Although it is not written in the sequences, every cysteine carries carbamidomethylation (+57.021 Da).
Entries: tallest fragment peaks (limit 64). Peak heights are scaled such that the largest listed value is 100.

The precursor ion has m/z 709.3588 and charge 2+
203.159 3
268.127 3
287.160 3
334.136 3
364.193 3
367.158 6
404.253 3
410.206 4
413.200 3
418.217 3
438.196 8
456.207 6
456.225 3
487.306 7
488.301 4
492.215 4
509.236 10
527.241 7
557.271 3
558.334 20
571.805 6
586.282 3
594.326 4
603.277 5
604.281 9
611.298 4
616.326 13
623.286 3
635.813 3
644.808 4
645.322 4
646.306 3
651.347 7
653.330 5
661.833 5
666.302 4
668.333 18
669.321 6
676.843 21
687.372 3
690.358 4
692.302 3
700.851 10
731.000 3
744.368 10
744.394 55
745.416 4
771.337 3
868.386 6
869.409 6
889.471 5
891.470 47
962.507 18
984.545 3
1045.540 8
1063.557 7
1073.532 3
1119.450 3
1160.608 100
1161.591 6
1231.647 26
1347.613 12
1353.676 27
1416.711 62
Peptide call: ADAPTAFGEAAQLR (secure, 99%)
Modified residues: none
Monoisotopic mass: 1416.6997 Da
Bonds covered: 9 of 13
Measured neutral mass: 1416.703 Da
Fragment matches: {"1160.608": "y11+", "744.394": "y7+", "891.470": "y8+", "1231.647": "y12+", "558.334": "y5+", "962.507": "y9+", "616.326": "y12++", "700.851": "p-NH3++", "509.236": "b6-H2O+", "1045.540": "y10-H2O+", "438.196": "b5-H2O+", "487.306": "y4+", "1063.557": "y10+", "527.241": "b6+", "456.207": "b5+", "571.805": "y11-H2O++", "603.277": "PTAFGE internal", "687.372": "y6+", "364.193": "y7-NH3++"}

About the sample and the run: Organism(s): Caulobacter vibrioides NA1000. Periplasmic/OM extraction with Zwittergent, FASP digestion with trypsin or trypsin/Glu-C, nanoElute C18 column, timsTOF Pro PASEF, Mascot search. Sample conditions: strain: NA1000; medium: PYE. Proteins were digested with trypsin. The data come from timsTOF Pro.